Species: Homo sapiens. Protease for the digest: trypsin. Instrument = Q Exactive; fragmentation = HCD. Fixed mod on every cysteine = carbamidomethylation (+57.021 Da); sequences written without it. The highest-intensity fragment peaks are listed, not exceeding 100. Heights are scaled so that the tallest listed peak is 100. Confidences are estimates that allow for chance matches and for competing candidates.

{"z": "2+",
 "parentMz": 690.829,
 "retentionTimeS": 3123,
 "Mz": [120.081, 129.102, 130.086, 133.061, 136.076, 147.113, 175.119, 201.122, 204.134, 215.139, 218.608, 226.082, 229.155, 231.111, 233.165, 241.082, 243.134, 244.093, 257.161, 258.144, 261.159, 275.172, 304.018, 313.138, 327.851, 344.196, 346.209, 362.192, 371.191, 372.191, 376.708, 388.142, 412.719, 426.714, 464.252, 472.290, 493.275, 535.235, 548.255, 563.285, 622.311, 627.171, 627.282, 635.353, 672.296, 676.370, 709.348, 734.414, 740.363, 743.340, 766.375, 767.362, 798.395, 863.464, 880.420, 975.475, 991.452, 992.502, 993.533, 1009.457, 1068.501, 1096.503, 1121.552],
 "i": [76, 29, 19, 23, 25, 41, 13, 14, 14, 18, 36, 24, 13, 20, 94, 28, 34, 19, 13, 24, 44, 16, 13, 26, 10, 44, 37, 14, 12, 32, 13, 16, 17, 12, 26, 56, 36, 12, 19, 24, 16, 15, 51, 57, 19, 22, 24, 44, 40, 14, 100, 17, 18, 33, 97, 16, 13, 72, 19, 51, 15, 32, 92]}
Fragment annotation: 147.11 = y1, 275.17 = y2, 346.21 = y3, 493.28 = y4, 622.31 = y5, 709.35 = y6, 766.38 = y7, 880.42 = y8, 1009.46 = y9, 372.19 = b3, 672.30 = b6, 129.10 = y1-H2O, 130.09 = y1-NH3, 257.16 = y2-H2O, 258.14 = y2-NH3, 991.45 = y9-H2O, 231.11 = a2, 344.20 = a3, 120.08 = imm. F
Proposed peptides:
  (pyro)-QFIENGSEFAQK [very strong]
Elemental formula: C62H89N15O21
Calculated monoisotopic mass: 1379.6357 Da
Intensity explained: 36%
Bond coverage: 9 of 11
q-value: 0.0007
Protein: Extracellular glycoprotein lacritin (LACRT, Q9GZZ8)
Location: 115-126
Species: Homo sapiens
Neutral mass: 1379.643 Da
Order not fixed by the main ion series: Q1-I3